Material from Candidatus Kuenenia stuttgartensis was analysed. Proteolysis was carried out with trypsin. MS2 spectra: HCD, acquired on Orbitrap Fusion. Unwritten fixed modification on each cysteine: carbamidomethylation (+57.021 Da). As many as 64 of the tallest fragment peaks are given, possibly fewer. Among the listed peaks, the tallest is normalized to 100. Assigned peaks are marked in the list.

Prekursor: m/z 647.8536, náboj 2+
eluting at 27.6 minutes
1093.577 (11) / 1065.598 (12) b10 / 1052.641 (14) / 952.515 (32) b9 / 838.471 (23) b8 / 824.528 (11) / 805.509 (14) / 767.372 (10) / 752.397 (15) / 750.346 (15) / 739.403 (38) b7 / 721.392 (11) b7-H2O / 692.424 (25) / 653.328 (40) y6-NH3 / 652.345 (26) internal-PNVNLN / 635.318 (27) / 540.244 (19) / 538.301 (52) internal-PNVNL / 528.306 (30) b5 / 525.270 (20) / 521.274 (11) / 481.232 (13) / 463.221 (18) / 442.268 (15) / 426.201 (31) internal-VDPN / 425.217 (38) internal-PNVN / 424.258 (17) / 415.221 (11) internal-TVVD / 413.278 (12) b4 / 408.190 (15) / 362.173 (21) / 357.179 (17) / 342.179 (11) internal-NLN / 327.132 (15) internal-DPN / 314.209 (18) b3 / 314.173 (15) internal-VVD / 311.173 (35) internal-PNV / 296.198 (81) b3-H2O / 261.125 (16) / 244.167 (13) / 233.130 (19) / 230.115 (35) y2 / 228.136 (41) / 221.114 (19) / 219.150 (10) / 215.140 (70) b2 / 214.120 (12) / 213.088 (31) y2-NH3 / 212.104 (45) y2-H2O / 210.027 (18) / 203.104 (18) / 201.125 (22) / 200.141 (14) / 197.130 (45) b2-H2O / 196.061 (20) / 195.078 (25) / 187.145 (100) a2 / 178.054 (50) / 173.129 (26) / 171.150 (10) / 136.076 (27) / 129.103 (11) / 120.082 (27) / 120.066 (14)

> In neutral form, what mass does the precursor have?
1293.693 Da, which is the difference m/z − 1.00728 multiplied by 2.

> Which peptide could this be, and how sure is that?
ITVVDPNVNLNP
Estimated probability: 99%
Competing matches: n/a

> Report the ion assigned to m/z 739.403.
The identity of the m/z 739.403 peak is b7: the first 7 residues (ITVVDPN), charge 1+.